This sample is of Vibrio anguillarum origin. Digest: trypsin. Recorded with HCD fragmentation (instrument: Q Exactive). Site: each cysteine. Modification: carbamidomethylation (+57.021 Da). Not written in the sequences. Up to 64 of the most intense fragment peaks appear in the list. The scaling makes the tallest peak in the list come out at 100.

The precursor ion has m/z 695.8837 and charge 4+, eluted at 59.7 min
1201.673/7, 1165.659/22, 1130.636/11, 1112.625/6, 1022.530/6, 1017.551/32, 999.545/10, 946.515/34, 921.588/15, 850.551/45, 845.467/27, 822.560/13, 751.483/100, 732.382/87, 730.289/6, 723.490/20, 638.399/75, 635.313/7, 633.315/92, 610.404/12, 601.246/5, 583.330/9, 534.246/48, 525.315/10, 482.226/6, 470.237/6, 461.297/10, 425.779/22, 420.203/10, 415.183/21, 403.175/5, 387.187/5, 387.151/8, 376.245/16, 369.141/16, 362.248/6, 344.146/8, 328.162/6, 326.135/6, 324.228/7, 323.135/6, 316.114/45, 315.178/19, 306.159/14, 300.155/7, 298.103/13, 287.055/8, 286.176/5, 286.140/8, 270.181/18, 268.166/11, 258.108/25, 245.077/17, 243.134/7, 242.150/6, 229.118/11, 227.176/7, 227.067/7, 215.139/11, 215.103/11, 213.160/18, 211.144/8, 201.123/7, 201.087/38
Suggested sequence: ASRPLLIVAEDVEGEALATLVVNNMR (confident)
Chemical formula: C120H206N34O39S
Theoretical neutral mass: 2779.4902 Da
Error: +5.6 ppm
Intensity explained: 91%
Cleavages seen: 17 of 25
Observed mass: 2779.506 Da
Stretches of unproven order: A1-R3, P4-L5, E10-D11, V12-E15, M25-R26
Peaks accounted for: internal AE (201.09), internal VE-28 (201.12), internal PL (211.14), internal IV (213.16), internal DV (215.10), internal TL (215.14), internal ED-18 (227.07), internal LL (227.18), internal VE (229.12), internal ED (245.08), internal GEA (258.11), internal LAT-18 (268.17), internal VEG (286.14), internal LAT (286.18), internal AED-18 (298.10), internal VAE (300.16), y2 (306.16), b3 (315.18), internal AED (316.11), internal PLL (324.23), internal EDV-18 (326.14), internal VNN (328.16), internal EDV (344.15), b7(2+) (376.25), internal EGEA (387.15), y3-17 (403.18), internal VAED (415.18), y3 (420.20), b8(2+) (425.78), b9(2+) (461.30), b5 (525.32), y4 (534.25), b11(2+) (583.33), a6 (610.40), y5 (633.32), b6 (638.40), a7 (723.49), y6 (732.38), b7 (751.48), a8 (822.56), y7 (845.47), b8 (850.55), b9 (921.59), y8 (946.52), y9-18 (999.55), y9 (1017.55), y10-18 (1112.63), y10 (1130.64), b11 (1165.66), y11 (1201.67)